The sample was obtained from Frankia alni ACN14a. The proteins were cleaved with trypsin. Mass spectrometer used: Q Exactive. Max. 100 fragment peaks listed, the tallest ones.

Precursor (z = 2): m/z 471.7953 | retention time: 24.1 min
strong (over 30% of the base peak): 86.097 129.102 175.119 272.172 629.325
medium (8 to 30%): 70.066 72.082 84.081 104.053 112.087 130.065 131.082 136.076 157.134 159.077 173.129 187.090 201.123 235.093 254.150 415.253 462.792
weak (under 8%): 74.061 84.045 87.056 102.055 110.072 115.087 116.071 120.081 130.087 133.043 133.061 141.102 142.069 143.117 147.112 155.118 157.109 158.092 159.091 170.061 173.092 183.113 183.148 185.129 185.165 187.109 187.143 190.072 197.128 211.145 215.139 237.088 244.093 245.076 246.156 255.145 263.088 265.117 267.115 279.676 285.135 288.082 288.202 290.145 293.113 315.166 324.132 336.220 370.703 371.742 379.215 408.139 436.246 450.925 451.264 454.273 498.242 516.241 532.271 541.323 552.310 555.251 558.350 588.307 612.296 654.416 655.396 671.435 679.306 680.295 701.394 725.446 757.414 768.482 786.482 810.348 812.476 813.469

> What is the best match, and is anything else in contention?
LSALNIRR
How sure: firm

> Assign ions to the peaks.
175.119 is y1 | 558.350 is y4 | 279.676 is y4 2+ | 671.435 is y5 | 336.220 is y5 2+ | 371.742 is y6 2+ | 415.253 is y7 2+ | 201.123 is b2 | 768.482 is b7 | 157.109 is y1-H2O | 158.092 is y1-NH3 | 541.323 is y4-NH3 | 654.416 is y5-NH3 | 725.446 is y6-NH3 | 812.476 is y7-NH3 | 183.113 is b2-H2O | 254.150 is b3-H2O | 173.129 is a2 | 462.792 is parent-H2O 2+ | 86.097 is L/I immonium | 87.056 is N immonium | 112.087 is R-NH3 immonium

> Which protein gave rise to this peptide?
Sugar-phosphate dehydrogenase (FRAAL4438, Q0RHE9), residues 107 to 114.